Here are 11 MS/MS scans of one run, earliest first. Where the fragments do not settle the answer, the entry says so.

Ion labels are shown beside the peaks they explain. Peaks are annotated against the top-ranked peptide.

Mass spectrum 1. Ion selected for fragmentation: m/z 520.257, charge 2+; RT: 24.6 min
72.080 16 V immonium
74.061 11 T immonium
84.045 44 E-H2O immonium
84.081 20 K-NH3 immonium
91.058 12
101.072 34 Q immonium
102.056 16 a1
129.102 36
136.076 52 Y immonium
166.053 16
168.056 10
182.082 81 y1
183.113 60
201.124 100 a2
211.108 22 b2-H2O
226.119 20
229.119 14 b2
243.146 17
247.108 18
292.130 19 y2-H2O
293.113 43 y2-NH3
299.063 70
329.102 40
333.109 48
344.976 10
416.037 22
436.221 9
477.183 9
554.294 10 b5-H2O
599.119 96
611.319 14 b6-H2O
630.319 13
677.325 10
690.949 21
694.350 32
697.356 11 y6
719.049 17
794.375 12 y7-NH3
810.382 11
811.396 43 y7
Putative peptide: EVNKTGTQY
Chance of being right: 0.90
Bond coverage: 3 of 8; From protein: Serpin B6 (SERPINB6, P35237); Location: 78-86; Neutral mass: 1038.499 Da

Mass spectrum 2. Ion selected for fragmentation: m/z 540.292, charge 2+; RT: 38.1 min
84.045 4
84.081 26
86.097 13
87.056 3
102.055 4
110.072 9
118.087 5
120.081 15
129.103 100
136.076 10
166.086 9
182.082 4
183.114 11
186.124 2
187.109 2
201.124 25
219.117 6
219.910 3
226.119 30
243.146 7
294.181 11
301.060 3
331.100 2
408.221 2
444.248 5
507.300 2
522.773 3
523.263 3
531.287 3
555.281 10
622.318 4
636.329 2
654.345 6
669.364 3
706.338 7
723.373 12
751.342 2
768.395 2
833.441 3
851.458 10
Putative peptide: unidentified
Neutral mass: 1078.569 Da

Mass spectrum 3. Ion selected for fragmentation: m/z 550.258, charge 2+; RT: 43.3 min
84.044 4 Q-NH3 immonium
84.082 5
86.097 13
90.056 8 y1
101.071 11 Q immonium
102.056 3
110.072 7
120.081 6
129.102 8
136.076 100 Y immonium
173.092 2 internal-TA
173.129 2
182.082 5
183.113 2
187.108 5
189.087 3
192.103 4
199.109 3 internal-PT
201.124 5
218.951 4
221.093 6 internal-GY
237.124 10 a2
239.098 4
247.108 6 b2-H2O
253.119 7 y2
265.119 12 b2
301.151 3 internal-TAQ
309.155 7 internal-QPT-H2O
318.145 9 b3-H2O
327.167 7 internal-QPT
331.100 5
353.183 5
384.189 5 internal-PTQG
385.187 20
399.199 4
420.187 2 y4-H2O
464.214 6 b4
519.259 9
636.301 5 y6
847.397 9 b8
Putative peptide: YTAQPTQGYA
Chance of being right: 0.85
Bond coverage: 4 of 9; From protein: RNA-binding protein EWS (EWSR1, Q01844); Location: 21-30; Neutral mass: 1098.501 Da

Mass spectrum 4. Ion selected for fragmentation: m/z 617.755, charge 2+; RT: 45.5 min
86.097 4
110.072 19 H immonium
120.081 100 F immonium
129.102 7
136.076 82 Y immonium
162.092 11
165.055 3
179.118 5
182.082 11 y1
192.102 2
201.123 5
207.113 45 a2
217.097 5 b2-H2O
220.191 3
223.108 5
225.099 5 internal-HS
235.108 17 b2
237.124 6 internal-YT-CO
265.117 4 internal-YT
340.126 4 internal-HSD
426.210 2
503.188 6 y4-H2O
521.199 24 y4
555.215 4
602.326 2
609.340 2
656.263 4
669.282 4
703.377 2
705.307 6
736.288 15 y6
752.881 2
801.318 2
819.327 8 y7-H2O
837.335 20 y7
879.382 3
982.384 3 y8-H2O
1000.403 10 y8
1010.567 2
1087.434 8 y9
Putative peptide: FSYTSQHSDY
Chance of being right: 0.99
Bond coverage: 6 of 9; From protein: Kin of IRRE-like protein 1 (KIRREL1, Q96J84); Location: 736-745; Neutral mass: 1233.495 Da

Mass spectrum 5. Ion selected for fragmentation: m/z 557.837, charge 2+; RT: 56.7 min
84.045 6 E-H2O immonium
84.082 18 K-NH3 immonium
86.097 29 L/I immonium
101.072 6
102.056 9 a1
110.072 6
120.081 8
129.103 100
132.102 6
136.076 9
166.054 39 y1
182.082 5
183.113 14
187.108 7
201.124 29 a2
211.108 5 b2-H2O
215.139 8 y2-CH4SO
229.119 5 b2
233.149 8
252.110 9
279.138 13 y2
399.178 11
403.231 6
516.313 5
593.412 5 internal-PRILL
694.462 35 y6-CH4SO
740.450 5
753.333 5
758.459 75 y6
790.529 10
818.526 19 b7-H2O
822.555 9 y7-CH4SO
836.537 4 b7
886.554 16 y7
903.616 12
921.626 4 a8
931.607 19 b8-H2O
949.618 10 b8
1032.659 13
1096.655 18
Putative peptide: EVKPRILLM[+15.9949]
Chance of being right: 0.90
Bond coverage: 4 of 8; From protein: Ras-related GTP-binding protein D (RRAGD, Q9NQL2); Location: 60-68; Neutral mass: 1113.659 Da

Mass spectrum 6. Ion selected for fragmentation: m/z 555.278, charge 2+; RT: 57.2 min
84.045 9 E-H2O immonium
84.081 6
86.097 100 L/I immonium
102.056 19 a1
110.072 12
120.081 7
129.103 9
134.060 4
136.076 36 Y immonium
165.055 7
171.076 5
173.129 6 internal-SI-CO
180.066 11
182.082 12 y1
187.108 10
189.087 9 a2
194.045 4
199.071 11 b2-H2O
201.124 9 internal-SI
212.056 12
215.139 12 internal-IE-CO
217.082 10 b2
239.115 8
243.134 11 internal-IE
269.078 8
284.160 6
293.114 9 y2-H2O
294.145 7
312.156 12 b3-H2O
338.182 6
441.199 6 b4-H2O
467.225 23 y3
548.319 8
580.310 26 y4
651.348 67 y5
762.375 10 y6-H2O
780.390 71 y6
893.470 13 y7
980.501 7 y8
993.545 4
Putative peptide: ESIEAIREY
Chance of being right: 0.99
Bond coverage: 7 of 8; From protein: Dynamin-like GTPase OPA1, mitochondrial (OPA1, O60313); Location: 510-518; Neutral mass: 1108.541 Da

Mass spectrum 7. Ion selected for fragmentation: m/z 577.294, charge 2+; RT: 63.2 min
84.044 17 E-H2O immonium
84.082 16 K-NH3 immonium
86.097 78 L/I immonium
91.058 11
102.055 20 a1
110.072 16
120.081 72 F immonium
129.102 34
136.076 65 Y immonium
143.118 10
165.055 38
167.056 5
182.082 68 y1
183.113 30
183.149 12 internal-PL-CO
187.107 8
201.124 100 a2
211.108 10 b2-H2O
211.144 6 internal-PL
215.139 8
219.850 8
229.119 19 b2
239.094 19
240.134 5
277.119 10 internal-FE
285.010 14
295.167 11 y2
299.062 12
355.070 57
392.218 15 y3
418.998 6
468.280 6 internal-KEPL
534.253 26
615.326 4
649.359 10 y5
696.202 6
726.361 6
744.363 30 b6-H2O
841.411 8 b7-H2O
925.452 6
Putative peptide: EVFEKEPLY
Chance of being right: 0.95
Bond coverage: 5 of 8; From protein: Protein piccolo (PCLO, Q9Y6V0); Location: 1939-1947; Neutral mass: 1152.573 Da

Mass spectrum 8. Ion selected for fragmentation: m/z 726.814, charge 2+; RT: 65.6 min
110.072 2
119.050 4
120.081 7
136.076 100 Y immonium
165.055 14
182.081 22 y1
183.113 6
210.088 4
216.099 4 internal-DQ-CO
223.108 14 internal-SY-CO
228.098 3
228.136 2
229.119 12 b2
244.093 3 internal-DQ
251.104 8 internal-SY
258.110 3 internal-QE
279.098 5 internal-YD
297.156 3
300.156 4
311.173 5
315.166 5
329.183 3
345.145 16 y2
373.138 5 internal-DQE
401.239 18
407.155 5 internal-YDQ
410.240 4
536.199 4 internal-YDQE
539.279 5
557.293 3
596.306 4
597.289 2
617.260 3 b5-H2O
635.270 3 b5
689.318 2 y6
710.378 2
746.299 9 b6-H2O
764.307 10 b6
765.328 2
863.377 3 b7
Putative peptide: EVYDQEVGTSYY
Chance of being right: 0.98
Bond coverage: 6 of 11; From protein: Melanotransferrin (MELTF, P08582); Location: 97-108; Neutral mass: 1451.613 Da

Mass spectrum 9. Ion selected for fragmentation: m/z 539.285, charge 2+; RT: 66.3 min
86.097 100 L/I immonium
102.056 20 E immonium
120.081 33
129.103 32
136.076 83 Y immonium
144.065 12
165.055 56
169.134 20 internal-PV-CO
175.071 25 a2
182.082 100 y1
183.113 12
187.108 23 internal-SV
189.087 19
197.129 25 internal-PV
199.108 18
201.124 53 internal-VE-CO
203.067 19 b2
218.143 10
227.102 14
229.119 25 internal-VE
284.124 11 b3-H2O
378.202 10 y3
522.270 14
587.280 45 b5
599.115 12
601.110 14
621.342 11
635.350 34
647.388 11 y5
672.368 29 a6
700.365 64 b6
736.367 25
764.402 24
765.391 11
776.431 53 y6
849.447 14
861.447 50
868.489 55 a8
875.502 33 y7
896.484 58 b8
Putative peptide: DSVERLPVY
Chance of being right: 0.98
Bond coverage: 6 of 8; From protein: [Pyruvate dehydrogenase (acetyl-transferring)] kinase isozyme 2, mitochondrial (PDK2, Q15119); Location: 366-374; Neutral mass: 1076.555 Da

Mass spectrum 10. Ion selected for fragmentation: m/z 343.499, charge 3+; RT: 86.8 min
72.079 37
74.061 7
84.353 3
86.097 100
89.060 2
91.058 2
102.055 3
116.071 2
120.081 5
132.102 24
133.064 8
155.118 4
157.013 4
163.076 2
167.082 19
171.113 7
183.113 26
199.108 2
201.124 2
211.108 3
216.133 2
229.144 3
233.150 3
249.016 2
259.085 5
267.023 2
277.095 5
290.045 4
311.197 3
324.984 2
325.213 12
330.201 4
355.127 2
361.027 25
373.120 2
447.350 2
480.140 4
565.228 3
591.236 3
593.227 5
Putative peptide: unassigned
Neutral mass: 1027.475 Da

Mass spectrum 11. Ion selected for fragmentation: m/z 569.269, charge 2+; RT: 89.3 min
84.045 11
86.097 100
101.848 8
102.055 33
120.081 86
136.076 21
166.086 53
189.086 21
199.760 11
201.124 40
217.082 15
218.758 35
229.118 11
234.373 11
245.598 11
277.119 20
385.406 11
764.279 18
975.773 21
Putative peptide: no peptide assigned
Neutral mass: 1136.523 Da

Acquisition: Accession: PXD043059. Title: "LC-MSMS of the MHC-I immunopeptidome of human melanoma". Sample: Homo sapiens. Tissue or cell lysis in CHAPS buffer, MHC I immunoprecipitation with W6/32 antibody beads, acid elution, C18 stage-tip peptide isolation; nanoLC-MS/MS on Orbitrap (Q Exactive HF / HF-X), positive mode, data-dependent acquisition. Conditions of this sample: extract: MHC class I immunoprecipitated peptides. Enzyme field: none; sample not digested.